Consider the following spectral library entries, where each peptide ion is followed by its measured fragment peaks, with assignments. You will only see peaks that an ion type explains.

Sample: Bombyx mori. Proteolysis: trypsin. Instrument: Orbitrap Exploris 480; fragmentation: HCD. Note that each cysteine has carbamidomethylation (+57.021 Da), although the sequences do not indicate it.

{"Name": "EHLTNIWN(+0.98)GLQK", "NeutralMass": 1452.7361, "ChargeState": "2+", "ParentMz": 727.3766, "peaks": {"159.092": [19, "W immonium"],"249.099": [80, "b(2)-H2O"],"258.145": [34, "y(2)-NH3"],"267.109": [100, "b(2)"],"362.183": [18, "b(3)-H2O"],"380.194": [46, "b(3)"],"445.281": [37, "y(4)"],"560.307": [50, "y(5)"],"577.269": [15, "b(5)-H2O"],"690.357": [13, "b(6)-H2O"],"746.384": [38, "y(6)"],"973.509": [14, "y(8)"],"1074.562": [32, "y(9)"]}}
Certainty: firm